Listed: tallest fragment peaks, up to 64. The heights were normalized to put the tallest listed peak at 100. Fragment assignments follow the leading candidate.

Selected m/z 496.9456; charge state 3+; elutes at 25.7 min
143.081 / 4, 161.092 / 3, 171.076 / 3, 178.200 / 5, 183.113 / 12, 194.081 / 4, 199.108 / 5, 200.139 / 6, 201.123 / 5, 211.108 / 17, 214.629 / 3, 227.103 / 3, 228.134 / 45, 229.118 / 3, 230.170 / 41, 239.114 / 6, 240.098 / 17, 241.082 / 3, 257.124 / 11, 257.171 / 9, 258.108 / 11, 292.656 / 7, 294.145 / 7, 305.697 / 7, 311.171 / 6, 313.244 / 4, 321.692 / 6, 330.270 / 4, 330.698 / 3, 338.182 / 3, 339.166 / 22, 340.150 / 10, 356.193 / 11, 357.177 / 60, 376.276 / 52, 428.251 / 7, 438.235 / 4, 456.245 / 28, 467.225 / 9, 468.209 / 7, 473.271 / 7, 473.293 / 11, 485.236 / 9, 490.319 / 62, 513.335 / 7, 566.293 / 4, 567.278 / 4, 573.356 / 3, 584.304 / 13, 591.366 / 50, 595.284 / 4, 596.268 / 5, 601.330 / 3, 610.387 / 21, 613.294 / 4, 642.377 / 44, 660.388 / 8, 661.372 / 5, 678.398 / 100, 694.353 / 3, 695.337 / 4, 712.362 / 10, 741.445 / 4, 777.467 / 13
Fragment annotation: {"y4": 678.398, "y2": 490.319, "b3": 357.177, "y1": 376.276, "y3": 591.366, "b2": 228.134, "whole tag": 230.170, "b4": 456.245, "b3-H2O": 339.166, "internal-QE-H2O": 240.098, "b2-NH3": 211.108, "y5": 777.467, "b5": 584.304, "y2-NH3": 473.293, "internal-QE": 258.108, "internal-VQQ": 356.193, "internal-QQ": 257.124, "b6": 712.362, "b3-NH3": 340.150, "internal-QEVQ": 485.236, "y4-H2O": 660.388, "a4": 428.251, "a2": 200.139, "y4-NH3": 661.372, "internal-EV-CO": 201.123, "b5-H2O": 566.293, "b4-H2O": 438.235, "b5-NH3": 567.278, "b6-NH3": 695.337, "y4-H2O^2": 330.698, "b6-H2O": 694.353, "y3-H2O": 573.356, "internal-EV": 229.118}
Candidate peptides:
1) VQEVQQVSTNK(tmt) - 0.99
Mods: a TMT 6/10/11-plex tag on K11; Formula: C60[13C]4H110N17[15N]O22; Theoretical neutral mass: 1487.8147 Da; Mass error: +0.2 ppm; Matched intensity: 75%; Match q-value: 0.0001; Order not fixed by the main ion series: V1-Q2

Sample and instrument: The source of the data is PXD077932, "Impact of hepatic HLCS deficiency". Organism: Mus musculus. Sample conditions: run type: fraction series; material: liver; genotype: Hlcs floxed; time: 24 h fasted; tmt mix: eGFP-injected control and iCre-injected Hlcs liver knockout; fraction: 9. The protease here was trypsin. The mass spectrometer used was Orbitrap Fusion Lumos, with HCD as the fragmentation method.